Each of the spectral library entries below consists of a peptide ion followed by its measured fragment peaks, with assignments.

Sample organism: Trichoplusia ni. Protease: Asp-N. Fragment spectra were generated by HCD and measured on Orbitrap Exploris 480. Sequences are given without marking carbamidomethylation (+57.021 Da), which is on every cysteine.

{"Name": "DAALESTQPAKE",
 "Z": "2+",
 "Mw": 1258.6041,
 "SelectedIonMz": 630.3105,
 "peakList": [[129.103, 29], [131.082, 4], [141.102, 3], [157.134, 8, "int(AL-28)"], [159.077, 21, "a2"], [172.955, 4], [178.054, 23], [185.129, 4, "int(AL)"], [187.072, 44, "b2"], [192.015, 4], [200.140, 4, "int(AK)"], [210.026, 100], [210.038, 6], [211.009, 4], [213.087, 8], [230.115, 4, "a3"], [243.134, 5, "int(LE)"], [258.109, 53, "b3"], [276.156, 14, "y2"], [297.192, 20, "int(PAK)"], [330.166, 4, "y3-17"], [357.447, 3], [371.194, 7, "b4"], [428.179, 4], [444.245, 46, "y4"], [515.331, 7], [554.291, 4, "y5-18"], [555.277, 4, "y5-17"], [610.603, 5], [621.318, 3], [627.467, 4], [673.352, 4, "y6"], [760.384, 22, "y7"], [856.114, 3], [871.419, 7, "y8-18"], [880.466, 3], [889.427, 26, "y8"], [936.240, 3], [1002.515, 15, "y9"], [1073.543, 5, "y10"]]}
Estimated probability: 99%

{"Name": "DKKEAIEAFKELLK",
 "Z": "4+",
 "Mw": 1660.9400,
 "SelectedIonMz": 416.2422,
 "peakList": [[120.081, 42, "imm. F"], [129.103, 100, "y1-18"], [130.087, 32, "y1-17"], [133.086, 4], [147.113, 40, "y1"], [155.082, 4], [157.134, 8], [173.093, 6, "int(EA-28)"], [191.119, 5], [201.087, 7, "int(EA)"], [215.140, 5, "int(IE-28)"], [226.120, 5, "b2-18"], [237.140, 4], [243.134, 10, "int(IE)"], [260.197, 17, "y2"], [263.174, 4], [272.658, 8], [276.172, 5, "int(FK)"], [320.686, 6], [329.201, 36], [373.281, 8, "y3"], [389.247, 9, "y6^2"], [411.741, 5, "precursor-18^4"], [411.987, 8, "precursor-17^4"], [424.766, 11, "y7^2"], [480.282, 17, "y8-18^2"], [484.313, 8, "y4-18"], [489.288, 8, "y8^2"], [502.323, 18, "y4"], [572.306, 11, "b5"], [587.286, 6], [630.420, 12, "y5"], [645.340, 7, "b11^2"], [685.392, 4, "b6"], [700.371, 4], [718.381, 4], [777.488, 8, "y6"], [848.527, 5, "y7"], [885.466, 7, "b8"], [1032.547, 4, "b9"]]}
Estimated probability: 99%

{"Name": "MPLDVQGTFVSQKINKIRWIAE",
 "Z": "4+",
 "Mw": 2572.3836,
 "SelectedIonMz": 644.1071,
 "peakList": [[120.081, 100, "imm. F"], [129.102, 73], [136.076, 22], [148.061, 27, "y1"], [169.134, 20], [183.150, 18], [187.108, 57, "int(VS)"], [197.129, 14], [201.123, 15], [219.098, 13, "y2"], [219.150, 17], [221.129, 12], [326.171, 44, "int(PLD)"], [342.186, 22, "b3"], [397.210, 13], [425.239, 20, "int(PLDV)"], [457.212, 23, "b4"], [528.979, 13, "y13^3"], [556.280, 16, "b5"], [573.309, 19], [646.837, 15], [669.907, 17], [674.361, 17, "y5"], [681.871, 23], [692.522, 13], [696.364, 13], [709.766, 12], [734.919, 15, "y12-17^2"], [743.431, 53, "y12^2"], [757.961, 13], [766.649, 16], [792.966, 49, "y13^2"], [824.398, 18, "b8-18"], [866.501, 50, "y14^2"], [888.492, 13], [945.537, 30, "y16^2"], [1009.571, 15, "y17^2"], [1029.583, 21, "y8"], [1142.669, 44, "y9"], [1485.860, 13, "y12"]]}
Estimated probability: 90%